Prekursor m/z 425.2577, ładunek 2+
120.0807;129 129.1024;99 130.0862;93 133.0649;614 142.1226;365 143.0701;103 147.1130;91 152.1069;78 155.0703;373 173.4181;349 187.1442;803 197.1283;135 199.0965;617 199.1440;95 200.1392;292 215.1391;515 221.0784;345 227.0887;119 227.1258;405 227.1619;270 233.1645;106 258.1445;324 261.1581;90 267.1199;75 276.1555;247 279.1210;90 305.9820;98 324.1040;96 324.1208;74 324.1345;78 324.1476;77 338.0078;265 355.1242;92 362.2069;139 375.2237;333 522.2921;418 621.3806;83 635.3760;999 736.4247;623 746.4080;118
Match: ITLFVEK
Conf.: almost certain, 99%
Could also be: none
PTMs: none; Error: +0.1 ppm; Explained intensity: 50%; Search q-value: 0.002; Precursor neutral mass: 848.501 Da; Order taken from the database: none
Explained peaks:
120.0807;129(Imm-F) 129.1024;99(y1-H2O) 130.0862;93(y1-NH3) 133.0649;614(?) 142.1226;365(?) 143.0701;103(?) 147.1130;91(y1) 152.1069;78(?) 155.0703;373(?) 173.4181;349(?) 187.1442;803(a2) 197.1283;135(b2-H2O) 199.0965;617(?) 199.1440;95(?) 200.1392;292(?) 215.1391;515(b2) 221.0784;345(?) 227.0887;119(?) 227.1258;405(?) 227.1619;270(?) 233.1645;106(int LF-CO) 258.1445;324(y2-H2O) 261.1581;90(int LF) 267.1199;75(?) 276.1555;247(y2) 279.1210;90(?) 305.9820;98(?) 324.1040;96(?) 324.1208;74(?) 324.1345;78(?) 324.1476;77(?) 338.0078;265(?) 355.1242;92(?) 362.2069;139(int TLF) 375.2237;333(y3) 522.2921;418(y4) 621.3806;83(?) 635.3760;999(y5) 736.4247;623(y6) 746.4080;118(?)

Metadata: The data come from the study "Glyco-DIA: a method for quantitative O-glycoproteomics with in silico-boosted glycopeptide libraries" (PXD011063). Biological source: Homo sapiens. Sample details: material: serum; depletion: top 12 abundant proteins depleted; extract: Jacalin lectin enrichment (T/Tn glycopeptides), high-pH fractionated. The protease here was trypsin. Instrument = Orbitrap Fusion; fragmentation = HCD.